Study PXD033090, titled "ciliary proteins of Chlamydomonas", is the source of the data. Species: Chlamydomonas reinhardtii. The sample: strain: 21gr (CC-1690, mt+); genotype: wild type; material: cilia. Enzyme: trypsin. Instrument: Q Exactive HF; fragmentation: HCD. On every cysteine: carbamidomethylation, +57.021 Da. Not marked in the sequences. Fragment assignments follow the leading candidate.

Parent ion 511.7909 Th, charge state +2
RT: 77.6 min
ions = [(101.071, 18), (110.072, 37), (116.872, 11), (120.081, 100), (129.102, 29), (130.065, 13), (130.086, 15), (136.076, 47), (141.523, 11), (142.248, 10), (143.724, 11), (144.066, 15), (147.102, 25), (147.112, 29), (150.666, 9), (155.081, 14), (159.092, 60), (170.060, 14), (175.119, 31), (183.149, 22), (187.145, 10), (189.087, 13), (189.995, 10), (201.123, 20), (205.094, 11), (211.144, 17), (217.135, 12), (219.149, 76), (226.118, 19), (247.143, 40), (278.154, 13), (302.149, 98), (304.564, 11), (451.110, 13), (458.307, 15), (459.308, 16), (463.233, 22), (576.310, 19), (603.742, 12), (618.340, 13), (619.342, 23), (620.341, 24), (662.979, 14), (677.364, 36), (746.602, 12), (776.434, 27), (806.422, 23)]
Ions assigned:
| m/z | ion |
|---|---|
| 147.112 | y1 +K |
| 278.154 | y2 +M |
| 463.233 | y4 +GQ |
| 576.310 | y5 +I |
| 677.364 | y6 +T |
| 776.434 | y7 +V |
| 247.143 | b2 +VF |
| 129.102 | y1-H2O |
| 130.086 | y1-NH3 |
| 219.149 | a2 |
| 101.071 | Imm-Q |
| 120.081 | Imm-F |
Plausible peptides:
  VFVTIGQMK (prob. 99%)
Mods: none
Molecular formula: C47H79N11O12S
Precursor mass error: +4.1 ppm
Share of listed intensity explained: 37%
Cleavages seen: 6 of 8
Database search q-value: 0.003
Specificity: one end was not made by the enzyme
Residues whose order the peaks leave open: V1-F2, G6-Q7